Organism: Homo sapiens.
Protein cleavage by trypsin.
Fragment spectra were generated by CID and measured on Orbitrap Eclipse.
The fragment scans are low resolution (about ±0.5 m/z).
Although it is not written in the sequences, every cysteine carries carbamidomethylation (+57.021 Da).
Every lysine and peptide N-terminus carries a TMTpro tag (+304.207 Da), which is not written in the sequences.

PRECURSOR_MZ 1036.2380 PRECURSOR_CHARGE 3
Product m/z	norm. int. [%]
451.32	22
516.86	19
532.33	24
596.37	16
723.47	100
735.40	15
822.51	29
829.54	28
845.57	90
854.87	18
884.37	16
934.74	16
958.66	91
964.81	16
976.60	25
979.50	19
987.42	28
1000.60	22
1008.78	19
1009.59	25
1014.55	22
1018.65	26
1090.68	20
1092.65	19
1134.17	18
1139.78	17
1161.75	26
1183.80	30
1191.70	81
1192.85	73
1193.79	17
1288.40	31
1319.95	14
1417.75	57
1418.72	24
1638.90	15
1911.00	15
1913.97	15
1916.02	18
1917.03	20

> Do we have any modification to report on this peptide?
No, none to report.

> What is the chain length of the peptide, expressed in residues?
23 residues long.

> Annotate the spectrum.
  451.32 y1
  723.47 y4
  822.51 y5
  516.86 y7^2+
  1161.75 y8
  845.57 y13^2+
  1916.02 y15
  958.66 y15^2+
  1139.78 y18^2+
  1288.40 y21^2+
  532.33 b2
  829.54 b5
  976.60 b6
  1090.68 b7
  1191.70 b8
  596.37 b8^2+
  1417.75 b10
  1014.55 y7-H2O
  964.81 b15-H2O^2+
  1134.17 b18-H2O^2+
  1183.80 b19-H2O^2+
  1319.95 b22-H2O^2+
  1418.72 b10 M+1
  1917.03 y15 M+1

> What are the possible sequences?
NIPSIFNTPEPTTTQEPLVGSQK (0.99)